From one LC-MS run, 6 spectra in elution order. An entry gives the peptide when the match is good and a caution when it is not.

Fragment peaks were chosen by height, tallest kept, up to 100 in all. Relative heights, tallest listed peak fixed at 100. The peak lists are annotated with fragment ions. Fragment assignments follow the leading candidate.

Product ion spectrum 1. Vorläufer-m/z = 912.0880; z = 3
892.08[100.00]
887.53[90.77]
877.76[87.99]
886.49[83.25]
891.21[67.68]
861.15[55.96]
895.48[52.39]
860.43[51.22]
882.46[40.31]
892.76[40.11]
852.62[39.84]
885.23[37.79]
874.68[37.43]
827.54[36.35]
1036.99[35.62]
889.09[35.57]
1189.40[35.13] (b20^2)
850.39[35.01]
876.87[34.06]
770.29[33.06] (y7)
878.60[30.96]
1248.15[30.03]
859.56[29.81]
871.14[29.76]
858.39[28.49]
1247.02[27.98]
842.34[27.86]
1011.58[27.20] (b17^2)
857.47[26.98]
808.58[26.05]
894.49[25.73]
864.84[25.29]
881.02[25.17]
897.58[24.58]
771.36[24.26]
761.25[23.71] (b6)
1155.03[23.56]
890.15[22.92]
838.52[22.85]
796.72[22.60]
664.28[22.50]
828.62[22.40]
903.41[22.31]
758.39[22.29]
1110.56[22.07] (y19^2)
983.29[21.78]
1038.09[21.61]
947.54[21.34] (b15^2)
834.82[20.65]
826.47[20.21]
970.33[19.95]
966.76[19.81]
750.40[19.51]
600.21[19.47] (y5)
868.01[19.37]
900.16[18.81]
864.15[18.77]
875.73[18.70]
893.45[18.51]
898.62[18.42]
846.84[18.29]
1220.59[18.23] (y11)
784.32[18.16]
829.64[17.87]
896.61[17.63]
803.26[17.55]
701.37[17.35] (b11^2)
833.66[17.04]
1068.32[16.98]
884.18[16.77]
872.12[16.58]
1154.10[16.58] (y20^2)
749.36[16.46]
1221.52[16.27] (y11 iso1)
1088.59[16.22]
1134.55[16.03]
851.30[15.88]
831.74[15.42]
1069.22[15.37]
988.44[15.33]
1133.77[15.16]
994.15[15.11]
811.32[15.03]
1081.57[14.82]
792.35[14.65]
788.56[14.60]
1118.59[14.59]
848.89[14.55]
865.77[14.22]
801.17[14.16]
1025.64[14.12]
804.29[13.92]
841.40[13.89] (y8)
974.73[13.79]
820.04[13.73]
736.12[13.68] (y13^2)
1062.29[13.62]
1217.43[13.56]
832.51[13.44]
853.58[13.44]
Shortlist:
- [Carbamidomethyl]-SPWSMDENLM[Oxidation]HISYEAGILENPK (about even)
- [Carbamidomethyl]-SPWSM[Oxidation]DENLMHISYEAGILENPK (less likely)
Too few site-determining ions to place the modification firmly.

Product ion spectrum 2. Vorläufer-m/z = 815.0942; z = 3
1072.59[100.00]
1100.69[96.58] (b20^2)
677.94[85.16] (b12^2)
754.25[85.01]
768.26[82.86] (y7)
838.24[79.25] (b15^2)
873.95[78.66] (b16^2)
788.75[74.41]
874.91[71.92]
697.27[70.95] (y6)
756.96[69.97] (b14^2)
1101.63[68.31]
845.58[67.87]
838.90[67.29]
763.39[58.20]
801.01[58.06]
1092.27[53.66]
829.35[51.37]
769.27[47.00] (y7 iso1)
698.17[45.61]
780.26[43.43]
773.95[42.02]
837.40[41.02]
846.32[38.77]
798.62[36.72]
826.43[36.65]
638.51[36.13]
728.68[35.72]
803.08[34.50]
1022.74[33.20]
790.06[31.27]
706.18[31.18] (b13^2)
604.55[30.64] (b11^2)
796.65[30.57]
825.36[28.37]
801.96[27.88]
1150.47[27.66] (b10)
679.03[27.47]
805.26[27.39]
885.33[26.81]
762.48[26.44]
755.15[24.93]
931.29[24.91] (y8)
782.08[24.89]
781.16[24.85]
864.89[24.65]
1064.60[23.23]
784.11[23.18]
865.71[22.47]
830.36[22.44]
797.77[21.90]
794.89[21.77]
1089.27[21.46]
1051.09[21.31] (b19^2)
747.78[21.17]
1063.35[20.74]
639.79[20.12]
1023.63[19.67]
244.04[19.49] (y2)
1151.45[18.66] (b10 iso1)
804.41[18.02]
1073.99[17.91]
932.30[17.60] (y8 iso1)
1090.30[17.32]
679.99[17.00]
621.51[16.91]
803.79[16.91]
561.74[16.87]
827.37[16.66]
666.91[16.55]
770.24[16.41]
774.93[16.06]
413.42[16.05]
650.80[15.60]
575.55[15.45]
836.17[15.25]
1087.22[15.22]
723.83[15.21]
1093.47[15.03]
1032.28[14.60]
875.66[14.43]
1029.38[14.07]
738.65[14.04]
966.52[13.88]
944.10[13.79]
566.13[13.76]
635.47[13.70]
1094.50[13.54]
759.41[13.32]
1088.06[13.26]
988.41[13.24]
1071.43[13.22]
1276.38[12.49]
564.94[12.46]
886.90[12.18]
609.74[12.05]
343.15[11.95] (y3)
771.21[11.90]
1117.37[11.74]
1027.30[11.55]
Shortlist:
- [Carbamidomethyl]-LSDGHFIPILGFGTYAPQEVPK (about even)
- LSDGH[Carbamidomethyl]FIPILGFGTYAPQEVPK (less likely)
Too few site-determining ions to place the modification firmly.

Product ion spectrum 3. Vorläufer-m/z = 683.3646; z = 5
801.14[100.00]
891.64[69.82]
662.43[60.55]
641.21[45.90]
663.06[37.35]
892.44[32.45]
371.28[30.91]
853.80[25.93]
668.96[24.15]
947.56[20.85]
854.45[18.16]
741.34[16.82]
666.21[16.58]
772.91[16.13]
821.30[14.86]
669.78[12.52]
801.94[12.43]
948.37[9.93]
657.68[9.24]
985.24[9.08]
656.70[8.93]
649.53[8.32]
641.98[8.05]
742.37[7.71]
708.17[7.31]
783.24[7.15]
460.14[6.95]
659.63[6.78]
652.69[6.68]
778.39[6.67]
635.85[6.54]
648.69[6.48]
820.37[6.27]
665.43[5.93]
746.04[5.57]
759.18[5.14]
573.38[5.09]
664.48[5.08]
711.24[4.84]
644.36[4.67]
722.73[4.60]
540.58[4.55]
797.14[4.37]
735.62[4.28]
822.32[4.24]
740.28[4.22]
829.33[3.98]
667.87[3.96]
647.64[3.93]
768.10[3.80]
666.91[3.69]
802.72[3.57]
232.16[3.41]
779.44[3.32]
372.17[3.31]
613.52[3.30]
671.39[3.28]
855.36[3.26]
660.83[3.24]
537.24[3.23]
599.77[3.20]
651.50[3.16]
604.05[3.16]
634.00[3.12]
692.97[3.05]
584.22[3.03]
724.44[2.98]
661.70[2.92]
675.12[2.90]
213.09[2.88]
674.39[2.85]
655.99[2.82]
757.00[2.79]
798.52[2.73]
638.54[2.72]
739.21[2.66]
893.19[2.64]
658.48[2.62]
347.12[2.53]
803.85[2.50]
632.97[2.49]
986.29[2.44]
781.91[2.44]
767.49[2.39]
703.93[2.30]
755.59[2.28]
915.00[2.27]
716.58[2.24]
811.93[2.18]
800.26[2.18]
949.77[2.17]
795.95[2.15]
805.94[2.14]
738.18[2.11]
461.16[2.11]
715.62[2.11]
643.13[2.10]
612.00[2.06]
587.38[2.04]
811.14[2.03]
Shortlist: none found

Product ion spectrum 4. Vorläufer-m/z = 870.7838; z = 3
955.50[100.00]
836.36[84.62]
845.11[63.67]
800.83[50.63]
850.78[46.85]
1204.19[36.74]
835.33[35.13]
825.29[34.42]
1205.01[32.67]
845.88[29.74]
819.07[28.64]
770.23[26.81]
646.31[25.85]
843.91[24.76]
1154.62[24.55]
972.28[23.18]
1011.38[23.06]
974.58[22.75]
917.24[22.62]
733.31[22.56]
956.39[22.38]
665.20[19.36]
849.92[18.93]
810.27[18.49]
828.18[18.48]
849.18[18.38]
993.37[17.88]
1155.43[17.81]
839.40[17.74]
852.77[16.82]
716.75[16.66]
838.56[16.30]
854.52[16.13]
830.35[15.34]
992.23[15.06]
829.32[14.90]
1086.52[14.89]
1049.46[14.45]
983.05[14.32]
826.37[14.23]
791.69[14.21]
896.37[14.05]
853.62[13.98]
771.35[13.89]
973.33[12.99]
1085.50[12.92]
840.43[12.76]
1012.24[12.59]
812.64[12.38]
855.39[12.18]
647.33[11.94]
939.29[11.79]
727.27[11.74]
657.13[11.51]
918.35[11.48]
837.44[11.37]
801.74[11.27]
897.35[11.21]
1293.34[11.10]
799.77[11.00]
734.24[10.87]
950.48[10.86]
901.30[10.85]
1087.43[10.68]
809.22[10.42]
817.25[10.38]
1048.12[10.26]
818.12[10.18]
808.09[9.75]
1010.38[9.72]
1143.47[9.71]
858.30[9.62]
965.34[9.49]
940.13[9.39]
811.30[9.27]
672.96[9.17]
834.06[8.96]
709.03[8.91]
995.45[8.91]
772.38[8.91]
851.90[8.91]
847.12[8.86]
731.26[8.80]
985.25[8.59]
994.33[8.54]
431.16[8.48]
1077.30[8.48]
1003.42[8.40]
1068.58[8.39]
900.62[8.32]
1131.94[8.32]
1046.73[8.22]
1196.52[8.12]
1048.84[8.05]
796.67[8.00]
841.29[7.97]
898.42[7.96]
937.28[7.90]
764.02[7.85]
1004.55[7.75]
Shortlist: not identified

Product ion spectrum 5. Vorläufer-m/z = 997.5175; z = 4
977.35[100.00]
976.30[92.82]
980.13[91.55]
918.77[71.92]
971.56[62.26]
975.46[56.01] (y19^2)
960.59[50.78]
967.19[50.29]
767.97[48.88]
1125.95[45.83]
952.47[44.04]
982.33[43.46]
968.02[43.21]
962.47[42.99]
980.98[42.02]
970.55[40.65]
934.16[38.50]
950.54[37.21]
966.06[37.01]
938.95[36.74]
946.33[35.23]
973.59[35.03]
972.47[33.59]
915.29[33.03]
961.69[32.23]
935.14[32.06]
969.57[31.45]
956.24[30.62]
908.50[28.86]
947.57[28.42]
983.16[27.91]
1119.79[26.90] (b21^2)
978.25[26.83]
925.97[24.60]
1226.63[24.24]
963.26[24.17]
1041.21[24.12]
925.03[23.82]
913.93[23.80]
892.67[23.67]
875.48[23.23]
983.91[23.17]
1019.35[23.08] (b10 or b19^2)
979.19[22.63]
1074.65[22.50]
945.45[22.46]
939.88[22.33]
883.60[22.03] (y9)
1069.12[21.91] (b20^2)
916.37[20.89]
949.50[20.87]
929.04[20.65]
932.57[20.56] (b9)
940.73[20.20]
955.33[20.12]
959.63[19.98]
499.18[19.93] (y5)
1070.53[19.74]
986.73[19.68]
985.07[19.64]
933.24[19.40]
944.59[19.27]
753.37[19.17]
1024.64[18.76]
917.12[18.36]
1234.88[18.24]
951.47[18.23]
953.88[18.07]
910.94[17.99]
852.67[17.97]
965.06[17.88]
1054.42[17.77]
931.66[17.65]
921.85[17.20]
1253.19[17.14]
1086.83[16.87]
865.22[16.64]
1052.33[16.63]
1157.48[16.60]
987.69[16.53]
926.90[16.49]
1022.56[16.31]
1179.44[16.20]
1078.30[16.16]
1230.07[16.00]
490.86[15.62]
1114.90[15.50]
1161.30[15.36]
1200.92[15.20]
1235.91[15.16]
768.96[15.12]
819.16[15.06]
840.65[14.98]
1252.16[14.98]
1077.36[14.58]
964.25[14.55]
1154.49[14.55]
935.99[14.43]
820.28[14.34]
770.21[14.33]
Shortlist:
- SWQTAASTVSASNLIYPIFVTDVPDDVQPIASLPGVAR at M+1 (less likely)
- SWQTAASTVSASNLIYPIFVTDVPDDVQ[Deamidated]PIASLPGVAR (less likely)
A deamidated peptide is hard to tell from a heavier isotope of the unmodified one.

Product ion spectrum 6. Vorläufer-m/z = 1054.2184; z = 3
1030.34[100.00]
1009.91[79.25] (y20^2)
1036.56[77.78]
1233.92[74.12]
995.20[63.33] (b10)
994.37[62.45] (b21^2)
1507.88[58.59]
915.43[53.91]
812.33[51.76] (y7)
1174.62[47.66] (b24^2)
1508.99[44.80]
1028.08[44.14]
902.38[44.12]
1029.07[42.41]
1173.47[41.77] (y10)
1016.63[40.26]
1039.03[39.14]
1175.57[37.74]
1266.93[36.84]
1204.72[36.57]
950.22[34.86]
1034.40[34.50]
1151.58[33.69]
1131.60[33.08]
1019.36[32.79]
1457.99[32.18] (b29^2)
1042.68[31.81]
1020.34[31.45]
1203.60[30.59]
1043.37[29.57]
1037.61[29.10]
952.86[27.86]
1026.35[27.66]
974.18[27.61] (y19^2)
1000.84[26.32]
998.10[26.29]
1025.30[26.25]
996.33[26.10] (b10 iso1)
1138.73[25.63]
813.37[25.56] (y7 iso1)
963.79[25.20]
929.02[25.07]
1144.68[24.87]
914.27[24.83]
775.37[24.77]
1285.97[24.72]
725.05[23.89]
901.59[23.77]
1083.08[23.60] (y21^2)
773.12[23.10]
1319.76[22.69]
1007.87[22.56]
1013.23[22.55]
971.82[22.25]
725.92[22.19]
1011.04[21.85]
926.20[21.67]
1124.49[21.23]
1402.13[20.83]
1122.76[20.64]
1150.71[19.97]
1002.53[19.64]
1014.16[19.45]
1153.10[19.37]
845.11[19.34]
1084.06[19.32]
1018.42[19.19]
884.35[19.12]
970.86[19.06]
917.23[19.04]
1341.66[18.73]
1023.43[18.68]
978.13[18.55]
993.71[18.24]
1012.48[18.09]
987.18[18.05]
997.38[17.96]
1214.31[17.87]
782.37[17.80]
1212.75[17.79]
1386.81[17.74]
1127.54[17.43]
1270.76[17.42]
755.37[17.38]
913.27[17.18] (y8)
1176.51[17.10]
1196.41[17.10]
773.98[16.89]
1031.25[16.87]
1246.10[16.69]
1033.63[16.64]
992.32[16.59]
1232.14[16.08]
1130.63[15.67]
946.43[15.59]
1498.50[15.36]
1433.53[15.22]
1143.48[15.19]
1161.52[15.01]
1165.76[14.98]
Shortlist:
- DGSVPLLAEIFAGGC[Carbamidomethyl]AGGSQVIFTNPLEIVK at M+1 (about even)
- DGSVPLLAEIFAGGC[Carbamidomethyl]AGGSQ[Deamidated]VIFTNPLEIVK (less likely)
A deamidated peptide is hard to tell from a heavier isotope of the unmodified one.

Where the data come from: Sample details: material: liver. Protease: trypsin. Acquired with CID fragmentation. The fragment scans are low resolution (about ±0.5 m/z).